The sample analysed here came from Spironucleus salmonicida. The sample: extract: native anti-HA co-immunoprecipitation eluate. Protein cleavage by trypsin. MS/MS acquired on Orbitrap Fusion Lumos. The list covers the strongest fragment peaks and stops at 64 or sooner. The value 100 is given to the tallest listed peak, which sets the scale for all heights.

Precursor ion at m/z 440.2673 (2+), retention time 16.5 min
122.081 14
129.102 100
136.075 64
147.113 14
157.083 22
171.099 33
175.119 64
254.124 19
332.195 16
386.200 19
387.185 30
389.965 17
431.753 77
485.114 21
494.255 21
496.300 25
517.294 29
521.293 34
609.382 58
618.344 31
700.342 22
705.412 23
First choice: NRLHLAR (prob. 98%)
Mods: none
Calculated mass: 878.5199 Da
Error: +0.2 ppm
Share of listed intensity explained: 40%
Cleavages seen: 4 of 6
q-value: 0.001
Order taken from the database: N1-R2, L5-A6
Peak identities:
| m/z | ion |
|---|---|
| 175.119 | y1+ |
| 254.124 | b2-NH3+ |
| 431.753 | prec-NH3++ |
| 496.300 | y4+ |
| 521.293 | b4+ |
| 609.382 | y5+ |
| 705.412 | b6+ |